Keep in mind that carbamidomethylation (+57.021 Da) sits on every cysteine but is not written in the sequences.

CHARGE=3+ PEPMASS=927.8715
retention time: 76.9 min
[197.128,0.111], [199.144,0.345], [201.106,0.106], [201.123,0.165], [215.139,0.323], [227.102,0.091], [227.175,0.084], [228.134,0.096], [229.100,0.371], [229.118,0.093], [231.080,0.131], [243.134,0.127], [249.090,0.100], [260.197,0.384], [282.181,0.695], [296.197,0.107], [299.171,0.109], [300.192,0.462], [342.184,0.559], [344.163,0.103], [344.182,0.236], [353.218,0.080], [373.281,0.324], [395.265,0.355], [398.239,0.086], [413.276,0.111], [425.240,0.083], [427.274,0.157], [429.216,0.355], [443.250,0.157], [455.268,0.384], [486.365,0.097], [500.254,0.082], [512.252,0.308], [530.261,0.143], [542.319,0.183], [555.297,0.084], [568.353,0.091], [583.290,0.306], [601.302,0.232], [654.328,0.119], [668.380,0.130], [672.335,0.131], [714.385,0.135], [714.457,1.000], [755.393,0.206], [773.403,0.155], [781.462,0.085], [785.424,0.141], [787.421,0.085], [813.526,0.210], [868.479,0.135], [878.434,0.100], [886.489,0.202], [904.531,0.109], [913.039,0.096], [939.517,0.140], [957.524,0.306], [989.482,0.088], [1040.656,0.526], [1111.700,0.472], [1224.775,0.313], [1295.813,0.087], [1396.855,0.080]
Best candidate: VVTIESSGIAPALM[Oxidation]TALALNVPMIILK (prob. 0.99)
PTMs: oxidation on M14; Monoisotopic mass: 2780.5795 Da; Matched intensity: 82%; Bonds covered: 17 of 26; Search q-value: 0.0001; Protein match: Xanthine phosphoribosyltransferase (xpt, C7GE66); Species: Roseburia intestinalis; Stretches of unproven order: S6-G8, P11-M14, L19-N20, P22-M23, L26-K27
Interpreted peaks:
mz,ion
260.197,y2
373.281,y3
486.365,y4
714.457,y6
813.526,y7
1040.656,y9
1111.700,y10
1224.775,y11
1295.813,y12
1396.855,y13
913.039,y17++
199.144,b2
300.192,b3
413.276,b4
542.319,b5
773.403,b8
886.489,b9
957.524,b10
904.531,y17-NH3++
282.181,b3-H2O
395.265,b4-H2O
755.393,b8-H2O
868.479,b9-H2O
939.517,b10-H2O
197.128,internal VP
201.106,internal PM-CO
201.123,internal VT
215.139,internal TI
227.175,internal II
228.134,internal LN
229.100,internal PM
231.080,internal M[Oxidation]T-H2O
243.134,internal IE
249.090,internal M[Oxidation]T
299.171,internal ALN
342.184,internal PMI
344.182,internal TIE
353.218,internal IAPA
398.239,internal ALNV
429.216,internal PALM[Oxidation]
443.250,internal VTIE
455.268,internal PMII
530.261,internal PALM[Oxidation]T
568.353,internal PMIIL
601.302,internal PALM[Oxidation]TA

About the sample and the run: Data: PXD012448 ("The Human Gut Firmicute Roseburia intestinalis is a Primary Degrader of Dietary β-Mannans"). Sample organism: Roseburia intestinalis L1-82. The sample: strain: L1-82; genome: PRJNA30005; medium: YCFA with 0.5% glucose; time: mid-exponential phase. Peptides were generated by digestion with trypsin. Fragmentation by HCD; spectra measured on Q Exactive.